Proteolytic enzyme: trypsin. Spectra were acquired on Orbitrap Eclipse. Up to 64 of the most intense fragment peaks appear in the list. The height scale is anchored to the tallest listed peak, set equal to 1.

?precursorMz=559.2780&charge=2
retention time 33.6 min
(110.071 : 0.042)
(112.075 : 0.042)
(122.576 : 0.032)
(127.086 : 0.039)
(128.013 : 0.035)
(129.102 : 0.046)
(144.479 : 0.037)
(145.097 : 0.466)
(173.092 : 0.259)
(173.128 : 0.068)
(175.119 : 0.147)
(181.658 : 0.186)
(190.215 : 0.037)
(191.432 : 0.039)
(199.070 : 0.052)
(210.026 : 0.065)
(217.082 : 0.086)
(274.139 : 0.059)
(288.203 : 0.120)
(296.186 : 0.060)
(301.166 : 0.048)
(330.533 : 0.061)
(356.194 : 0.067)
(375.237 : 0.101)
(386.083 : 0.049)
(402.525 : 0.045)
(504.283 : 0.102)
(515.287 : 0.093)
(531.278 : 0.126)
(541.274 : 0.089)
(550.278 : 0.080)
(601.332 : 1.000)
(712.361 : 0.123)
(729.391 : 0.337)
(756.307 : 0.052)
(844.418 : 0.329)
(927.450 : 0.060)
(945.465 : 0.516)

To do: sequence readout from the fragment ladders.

Precursor neutral mass is 1116.541 Da (m/z 559.2780, charge state 2+).

Start at 19.018 (water plus a proton) and follow the y series from the C-terminus:
y1 175.119: +156.101 = R
y2 288.203: +113.084 = L/I
y3 375.237: +87.034 = S
y4 504.283: +129.046 = E
y5 601.332: +97.049 = P
y6 729.391: +128.059 = Q
y7 844.418: +115.027 = D
y8 945.465: +101.047 = T
From the last y ion to the intact peptide (MH+): 172.08 = a gap that could be A + T

b series, read from the N-terminus, beginning at a proton (1.007):
b2 173.092: +172.085 = a gap that could be A + T
b3 274.139: +101.047 = T

These steps get as far as [172.085]TDQPESLR, leaving the gaps open. Any L could be I.

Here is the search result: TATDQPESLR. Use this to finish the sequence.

The gap of 172.085 is TA, calculated 172.085.
The peptide's calculated mass is 1116.541 Da.

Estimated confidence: almost certain
Matched peaks: 145.097 a2+ | 173.092 b2+ | 175.119 y1+ | 199.070 int(TD-H2O) | 217.082 int(TD) | 274.139 b3+ | 288.203 y2+ | 301.166 y5++ | 356.194 y6-H2O++ | 375.237 y3+ | 504.283 y4+ | 550.278 precursor-H2O++ | 601.332 y5+ | 712.361 y6-NH3+ | 729.391 y6+ | 844.418 y7+ | 927.450 y8-H2O+ | 945.465 y8+